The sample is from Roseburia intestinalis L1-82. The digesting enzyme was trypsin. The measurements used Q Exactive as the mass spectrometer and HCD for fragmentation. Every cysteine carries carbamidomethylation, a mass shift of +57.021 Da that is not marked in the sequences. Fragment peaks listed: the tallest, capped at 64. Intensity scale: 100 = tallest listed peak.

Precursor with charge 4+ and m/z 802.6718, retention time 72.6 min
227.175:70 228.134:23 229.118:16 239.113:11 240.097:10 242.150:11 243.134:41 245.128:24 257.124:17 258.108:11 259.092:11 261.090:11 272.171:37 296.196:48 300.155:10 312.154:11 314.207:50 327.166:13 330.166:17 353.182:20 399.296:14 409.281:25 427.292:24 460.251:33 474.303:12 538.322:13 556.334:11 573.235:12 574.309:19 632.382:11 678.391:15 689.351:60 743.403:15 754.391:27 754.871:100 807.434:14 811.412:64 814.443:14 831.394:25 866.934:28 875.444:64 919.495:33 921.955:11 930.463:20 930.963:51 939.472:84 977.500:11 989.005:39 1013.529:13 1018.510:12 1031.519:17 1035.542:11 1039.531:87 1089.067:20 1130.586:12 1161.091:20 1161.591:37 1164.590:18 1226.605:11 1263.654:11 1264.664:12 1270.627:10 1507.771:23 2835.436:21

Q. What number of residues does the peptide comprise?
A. The peptide is 29 residues long.

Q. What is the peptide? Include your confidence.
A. ILSILESMGSVTVQQLMTELDASESTIRR (0.95)

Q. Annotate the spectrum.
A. 632.382 (y5), 919.495 (y8), 460.251 (y8 2+), 574.309 (y10 2+), 689.351 (y12 2+), 754.871 (y13 2+), 811.412 (y14 2+), 875.444 (y15 2+), 939.472 (y16 2+), 989.005 (y17 2+), 1039.531 (y18 2+), 1089.067 (y19 2+), 1161.091 (y21 2+), 1226.605 (y22 2+), 227.175 (b2), 314.207 (b3), 427.292 (b4), 1130.586 (y10-NH3), 866.934 (y15-NH3 2+), 930.463 (y16-H2O 2+), 930.963 (y16-NH3 2+), 296.196 (b3-H2O), 409.281 (b4-H2O), 1013.529 (b10-H2O), 399.296 (a4), 228.134 (int. VQ), 229.118 (int. LD), 242.150 (int. QL), 243.134 (int. LE), 257.124 (int. QQ), 300.155 (int. LDA), 312.154 (int. LES-H2O), 330.166 (int. LES), 1161.591 (y21 2+ isotope)

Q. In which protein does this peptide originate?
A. Transcriptional regulator, DeoR family (ROSINTL182_05287, C7G5X8), residues 18 to 46; it is shared, with other genes numbering 1.

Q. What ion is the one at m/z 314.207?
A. m/z 314.207 corresponds to b3, i.e. the first 3 residues (ILS), charge 1+.

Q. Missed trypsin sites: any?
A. The peptide has 1, after R28.